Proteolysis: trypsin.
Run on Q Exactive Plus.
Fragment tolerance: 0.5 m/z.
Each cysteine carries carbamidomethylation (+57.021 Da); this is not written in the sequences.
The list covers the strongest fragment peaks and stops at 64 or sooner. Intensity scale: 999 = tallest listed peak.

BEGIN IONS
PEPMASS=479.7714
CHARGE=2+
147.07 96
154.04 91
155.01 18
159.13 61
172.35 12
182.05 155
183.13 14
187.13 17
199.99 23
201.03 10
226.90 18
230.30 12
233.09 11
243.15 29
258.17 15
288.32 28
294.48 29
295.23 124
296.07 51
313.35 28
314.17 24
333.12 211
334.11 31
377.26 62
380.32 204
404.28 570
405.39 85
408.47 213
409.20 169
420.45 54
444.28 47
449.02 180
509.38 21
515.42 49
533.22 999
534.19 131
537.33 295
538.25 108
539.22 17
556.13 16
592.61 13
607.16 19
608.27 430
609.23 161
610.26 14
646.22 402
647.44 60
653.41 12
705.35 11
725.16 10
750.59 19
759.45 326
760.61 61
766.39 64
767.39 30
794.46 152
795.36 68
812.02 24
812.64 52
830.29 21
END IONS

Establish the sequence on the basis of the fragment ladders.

A precursor at m/z 479.7714 with charge 2+ means a neutral mass of 957.528 Da.

y-ion series, C-terminus onward, starting at 19.018 (water plus a proton):
y1 147.07: +128.05 = K/Q
y2 333.12: +186.05 = W
y3 404.28: +71.16 = A
y4 533.22: +128.94 = E
y5 646.22: +113.00 = L/I
y6 759.45: +113.23 = L/I
y7 830.29: +70.84 = A
From the final y ion to the whole peptide (MH+): 128.25 = K/Q

The spectrum matches QALLEAWK, whose calculated mass is 957.528 Da. Note that the steps do not separate L from I or K from Q.

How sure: 0.99
Assignments: 147.07: y1; 333.12: y2; 404.28: y3; 533.22: y4; 646.22: y5; 759.45: y6; 380.32: y6^2; 830.29: y7; 199.99: b2; 182.05: b2-H2O; 295.23: b3-H2O; 409.20: b4-NH3; 537.33: b5-H2O; 608.27: b6-H2O; 794.46: b7-H2O; 159.13: imm. W; 405.39: y3+i; 534.19: y4+i; 609.23: b6-H2O+i; 760.61: y6+i